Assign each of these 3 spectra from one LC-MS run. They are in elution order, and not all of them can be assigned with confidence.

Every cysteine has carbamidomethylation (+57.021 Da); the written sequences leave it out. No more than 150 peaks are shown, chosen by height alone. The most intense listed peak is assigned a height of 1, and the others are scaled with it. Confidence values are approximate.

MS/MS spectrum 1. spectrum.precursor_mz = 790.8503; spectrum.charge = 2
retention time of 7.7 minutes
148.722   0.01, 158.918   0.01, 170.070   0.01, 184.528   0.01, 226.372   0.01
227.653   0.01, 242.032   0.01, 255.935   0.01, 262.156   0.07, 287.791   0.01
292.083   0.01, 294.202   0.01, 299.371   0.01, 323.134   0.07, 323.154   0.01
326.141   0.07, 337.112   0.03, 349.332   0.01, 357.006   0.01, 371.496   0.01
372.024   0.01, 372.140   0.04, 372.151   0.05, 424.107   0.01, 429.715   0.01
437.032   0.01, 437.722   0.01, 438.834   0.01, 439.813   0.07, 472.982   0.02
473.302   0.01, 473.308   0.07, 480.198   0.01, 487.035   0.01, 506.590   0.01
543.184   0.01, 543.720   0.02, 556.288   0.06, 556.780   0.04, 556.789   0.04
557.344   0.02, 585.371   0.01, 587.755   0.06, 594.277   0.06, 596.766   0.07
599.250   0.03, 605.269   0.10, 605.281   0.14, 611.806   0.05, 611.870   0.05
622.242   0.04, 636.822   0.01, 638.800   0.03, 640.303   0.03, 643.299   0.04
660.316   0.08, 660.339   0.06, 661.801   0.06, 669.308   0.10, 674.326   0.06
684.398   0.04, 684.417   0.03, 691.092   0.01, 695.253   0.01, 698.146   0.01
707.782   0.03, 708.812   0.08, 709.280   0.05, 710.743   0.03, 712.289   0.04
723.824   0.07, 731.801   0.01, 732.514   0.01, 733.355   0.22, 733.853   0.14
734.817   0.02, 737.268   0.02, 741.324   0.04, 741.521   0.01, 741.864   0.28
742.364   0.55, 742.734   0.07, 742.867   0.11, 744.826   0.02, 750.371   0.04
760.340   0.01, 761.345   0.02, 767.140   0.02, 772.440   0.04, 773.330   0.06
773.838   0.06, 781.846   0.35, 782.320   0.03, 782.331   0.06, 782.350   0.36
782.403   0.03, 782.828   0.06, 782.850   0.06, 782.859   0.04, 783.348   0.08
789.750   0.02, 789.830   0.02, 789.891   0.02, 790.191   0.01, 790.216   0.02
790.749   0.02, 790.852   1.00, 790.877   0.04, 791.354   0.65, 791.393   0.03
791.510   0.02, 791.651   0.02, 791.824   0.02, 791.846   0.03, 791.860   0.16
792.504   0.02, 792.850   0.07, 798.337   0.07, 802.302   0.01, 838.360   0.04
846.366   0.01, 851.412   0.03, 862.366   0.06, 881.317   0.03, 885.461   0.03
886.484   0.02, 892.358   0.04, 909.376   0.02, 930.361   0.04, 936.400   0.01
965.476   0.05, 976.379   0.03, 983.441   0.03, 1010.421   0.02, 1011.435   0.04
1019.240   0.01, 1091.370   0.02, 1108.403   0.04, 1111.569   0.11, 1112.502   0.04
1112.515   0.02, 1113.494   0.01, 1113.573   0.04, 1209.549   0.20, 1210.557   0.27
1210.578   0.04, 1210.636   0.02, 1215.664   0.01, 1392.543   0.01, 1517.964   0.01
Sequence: ENQPENSQT[+79.9663]PTKK
How sure: 0.75
Alternative assignments: ENQPENS[+79.9663]QTPTKK, 0.25
Fragment annotation, taking the likeliest candidate: p++ 790.852, p++ isotope 791.354, p-H2O++ isotope 782.350, p-H2O++ 781.846, p-H3PO4++ 741.864, y10 isotope 1210.557, y10 1209.549, y10++ 605.281, y10-H3PO4 1111.569, y11++ 669.308, p-H2O++ 3rd isotope 783.348, y4 473.308, y10-NH3++ 596.766, p-NH3++ 782.331, y10-H3PO4++ 556.288, p-H2O++ 2nd isotope 782.850, p-NH3++ isotope 782.828, b12-NH3++ 709.280, b3 372.151, y10-H3PO4++ isotope 556.789, y9 1112.502, b6 712.289, y6-H3PO4 684.398, b9 1108.403, b8-H2O 909.376, b9-H3PO4 1010.421, b9-NH3 1091.370

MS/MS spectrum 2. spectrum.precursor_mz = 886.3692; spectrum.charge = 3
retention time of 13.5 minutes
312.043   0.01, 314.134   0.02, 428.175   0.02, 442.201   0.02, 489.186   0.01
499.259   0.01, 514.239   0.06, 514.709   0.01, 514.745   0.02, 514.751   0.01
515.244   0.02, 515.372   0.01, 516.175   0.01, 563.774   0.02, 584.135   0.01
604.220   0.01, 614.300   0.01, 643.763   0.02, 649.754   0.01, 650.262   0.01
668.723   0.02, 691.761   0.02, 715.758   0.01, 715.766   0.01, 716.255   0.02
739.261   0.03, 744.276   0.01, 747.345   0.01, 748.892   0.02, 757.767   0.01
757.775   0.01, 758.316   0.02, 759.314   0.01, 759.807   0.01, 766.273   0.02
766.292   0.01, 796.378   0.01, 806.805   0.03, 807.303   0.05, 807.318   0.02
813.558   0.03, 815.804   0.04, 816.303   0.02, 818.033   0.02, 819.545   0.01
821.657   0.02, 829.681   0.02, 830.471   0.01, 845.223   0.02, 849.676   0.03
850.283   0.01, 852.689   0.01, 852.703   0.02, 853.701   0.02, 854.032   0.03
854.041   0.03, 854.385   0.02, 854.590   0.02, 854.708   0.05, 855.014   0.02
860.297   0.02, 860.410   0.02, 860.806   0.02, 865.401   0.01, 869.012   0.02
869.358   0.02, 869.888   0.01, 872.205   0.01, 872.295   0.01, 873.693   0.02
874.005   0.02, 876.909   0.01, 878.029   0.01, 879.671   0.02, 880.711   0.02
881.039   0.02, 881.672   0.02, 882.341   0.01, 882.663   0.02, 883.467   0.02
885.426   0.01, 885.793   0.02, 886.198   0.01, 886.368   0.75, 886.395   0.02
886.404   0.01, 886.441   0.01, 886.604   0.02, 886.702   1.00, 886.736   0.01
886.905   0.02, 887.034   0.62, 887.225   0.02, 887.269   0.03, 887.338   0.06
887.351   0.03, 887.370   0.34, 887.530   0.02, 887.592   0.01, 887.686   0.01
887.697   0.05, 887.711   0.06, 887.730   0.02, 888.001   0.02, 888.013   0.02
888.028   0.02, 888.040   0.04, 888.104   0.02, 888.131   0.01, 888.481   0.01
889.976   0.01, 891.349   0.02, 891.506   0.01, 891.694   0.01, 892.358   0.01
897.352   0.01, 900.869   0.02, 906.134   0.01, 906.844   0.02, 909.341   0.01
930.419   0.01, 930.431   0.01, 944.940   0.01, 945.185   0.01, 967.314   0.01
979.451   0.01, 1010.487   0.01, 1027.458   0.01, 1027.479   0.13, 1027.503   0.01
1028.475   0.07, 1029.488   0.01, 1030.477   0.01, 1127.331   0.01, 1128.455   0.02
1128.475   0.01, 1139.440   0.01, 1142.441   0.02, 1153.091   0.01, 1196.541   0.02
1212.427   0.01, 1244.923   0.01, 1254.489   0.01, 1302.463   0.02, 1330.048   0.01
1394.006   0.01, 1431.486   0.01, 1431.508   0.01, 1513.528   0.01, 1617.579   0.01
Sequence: GNTESKT[+79.9663]DGDDTETVPSEQSHASGK
How sure: 0.45
Alternative assignments: GNTES[+79.9663]KTDGDDTETVPSEQSHASGK, 0.25; GNTESKTDGDDT[+79.9663]ETVPSEQSHASGK, 0.15; none of these, 0.15
Fragment annotation, taking the likeliest candidate: y10 1027.479, y10 isotope 1028.475, y10++ 514.239, b15-NH3++ 807.303, b15++ 815.804, b15-H2O++ 806.805, p-H3PO4+++ isotope 854.032, p-H3PO4+++ isotope 854.041, b14++ 766.273, p-H3PO4+++ 853.701, y10++ isotope 514.745, y11++ 563.774, int(PSE) 314.134, y10++ 2nd isotope 515.244, b15++ isotope 816.303, b13++ isotope 716.255, y21++ 1128.455, b14-H2O 1513.528, y9 930.431, b14-NH3++ 757.767, b13++ 715.758, b5 489.186, y12++ 614.300, b21-H2O++ 1139.440, y5 499.259

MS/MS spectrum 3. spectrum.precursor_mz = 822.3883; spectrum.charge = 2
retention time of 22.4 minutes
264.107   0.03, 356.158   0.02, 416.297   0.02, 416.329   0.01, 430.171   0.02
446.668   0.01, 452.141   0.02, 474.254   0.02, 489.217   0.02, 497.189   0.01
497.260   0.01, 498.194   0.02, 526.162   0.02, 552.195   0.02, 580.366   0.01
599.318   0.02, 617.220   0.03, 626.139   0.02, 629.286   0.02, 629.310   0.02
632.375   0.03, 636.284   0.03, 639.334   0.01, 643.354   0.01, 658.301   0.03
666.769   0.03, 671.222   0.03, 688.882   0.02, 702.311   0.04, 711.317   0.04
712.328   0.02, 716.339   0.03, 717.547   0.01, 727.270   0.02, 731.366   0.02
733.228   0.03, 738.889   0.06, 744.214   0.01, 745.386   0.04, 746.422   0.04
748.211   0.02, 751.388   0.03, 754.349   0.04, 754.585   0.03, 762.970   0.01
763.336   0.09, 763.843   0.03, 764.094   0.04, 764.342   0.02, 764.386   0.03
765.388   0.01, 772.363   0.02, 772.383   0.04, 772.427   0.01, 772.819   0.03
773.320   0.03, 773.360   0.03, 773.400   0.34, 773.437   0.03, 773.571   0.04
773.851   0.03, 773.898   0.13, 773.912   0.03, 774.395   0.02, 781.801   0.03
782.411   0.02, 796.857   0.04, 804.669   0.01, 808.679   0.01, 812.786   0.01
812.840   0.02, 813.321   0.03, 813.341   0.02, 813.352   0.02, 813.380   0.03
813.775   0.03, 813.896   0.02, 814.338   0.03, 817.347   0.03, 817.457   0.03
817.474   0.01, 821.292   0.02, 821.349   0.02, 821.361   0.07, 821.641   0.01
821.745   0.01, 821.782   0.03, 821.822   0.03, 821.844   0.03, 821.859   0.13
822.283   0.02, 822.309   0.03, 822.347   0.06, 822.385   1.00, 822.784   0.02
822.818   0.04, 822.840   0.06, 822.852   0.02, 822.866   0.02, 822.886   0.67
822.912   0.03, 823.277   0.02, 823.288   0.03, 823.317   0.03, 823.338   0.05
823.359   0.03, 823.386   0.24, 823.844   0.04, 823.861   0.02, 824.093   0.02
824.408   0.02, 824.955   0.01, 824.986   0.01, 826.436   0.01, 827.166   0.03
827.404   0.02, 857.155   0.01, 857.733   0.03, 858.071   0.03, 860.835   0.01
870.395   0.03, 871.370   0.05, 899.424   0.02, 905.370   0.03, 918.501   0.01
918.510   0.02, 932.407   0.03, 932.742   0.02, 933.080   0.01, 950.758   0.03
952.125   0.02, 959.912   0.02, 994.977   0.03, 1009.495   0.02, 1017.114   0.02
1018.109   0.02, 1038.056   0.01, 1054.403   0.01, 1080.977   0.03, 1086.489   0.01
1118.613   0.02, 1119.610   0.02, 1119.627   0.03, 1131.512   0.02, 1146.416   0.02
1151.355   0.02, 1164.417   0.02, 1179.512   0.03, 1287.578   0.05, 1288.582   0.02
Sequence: S[+79.9663]TQESLTAGGTDLKR
How sure: 0.98
Elemental formula: C63H111N20O29P; Theoretical neutral mass: 1642.7563 Da
Fragment annotation: p++ 822.385, p-H3PO4++ 773.400, y14++ 738.889, y7 746.422, p-H2O++ 813.380, y5 632.375, y8 817.457, b4 526.162, y3 416.297, y11 isotope 1119.610, y9 918.510, y11 1118.613

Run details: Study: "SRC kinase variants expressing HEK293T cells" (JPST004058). Source organism: Homo sapiens. Conditions of this sample: strain: HEK293T; material: cell lysate; extract: TiO2 phosphopeptide enrichment. Enzyme: trypsin.